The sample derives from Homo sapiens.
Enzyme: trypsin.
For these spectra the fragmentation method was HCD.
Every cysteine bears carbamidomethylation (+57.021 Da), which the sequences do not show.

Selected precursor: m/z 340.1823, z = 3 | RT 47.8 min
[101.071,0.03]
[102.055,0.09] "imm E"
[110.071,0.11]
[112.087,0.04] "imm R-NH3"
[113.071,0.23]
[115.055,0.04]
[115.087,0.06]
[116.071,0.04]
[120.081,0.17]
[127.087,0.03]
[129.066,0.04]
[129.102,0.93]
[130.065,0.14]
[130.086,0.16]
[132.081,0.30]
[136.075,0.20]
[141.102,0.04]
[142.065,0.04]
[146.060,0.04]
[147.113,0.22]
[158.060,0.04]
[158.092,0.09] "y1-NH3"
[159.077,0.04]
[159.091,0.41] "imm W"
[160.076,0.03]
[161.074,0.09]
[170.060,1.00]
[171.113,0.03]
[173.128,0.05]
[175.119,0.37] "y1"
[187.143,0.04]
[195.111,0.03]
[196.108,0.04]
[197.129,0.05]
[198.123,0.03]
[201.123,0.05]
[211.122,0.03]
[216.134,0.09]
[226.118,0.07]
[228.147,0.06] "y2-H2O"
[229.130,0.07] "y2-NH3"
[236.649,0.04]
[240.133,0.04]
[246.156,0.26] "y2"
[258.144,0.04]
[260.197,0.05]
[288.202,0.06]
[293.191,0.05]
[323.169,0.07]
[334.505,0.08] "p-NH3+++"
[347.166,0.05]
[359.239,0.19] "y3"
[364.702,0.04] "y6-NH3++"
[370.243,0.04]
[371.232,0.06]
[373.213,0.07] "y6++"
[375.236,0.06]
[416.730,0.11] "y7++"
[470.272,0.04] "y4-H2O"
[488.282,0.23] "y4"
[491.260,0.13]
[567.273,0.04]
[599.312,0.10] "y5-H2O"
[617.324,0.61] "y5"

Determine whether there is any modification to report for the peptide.
No modifications to list.

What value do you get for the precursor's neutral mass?
1017.525 Da. Working: subtract the proton mass 1.00728 from the m/z, then multiply by 3.

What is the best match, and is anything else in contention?
- WSKEELAR | 0.99

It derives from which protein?
Coiled-coil domain-containing protein 85C (CCDC85C, A6NKD9), residues 26 to 33.

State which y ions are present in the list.
y1, y2, y3, y4, y5, y6 and y7.

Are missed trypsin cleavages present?
1, C-terminal to K3.

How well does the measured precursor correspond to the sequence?
From the calculated m/z, 340.1821, an error of +0.7 ppm follows.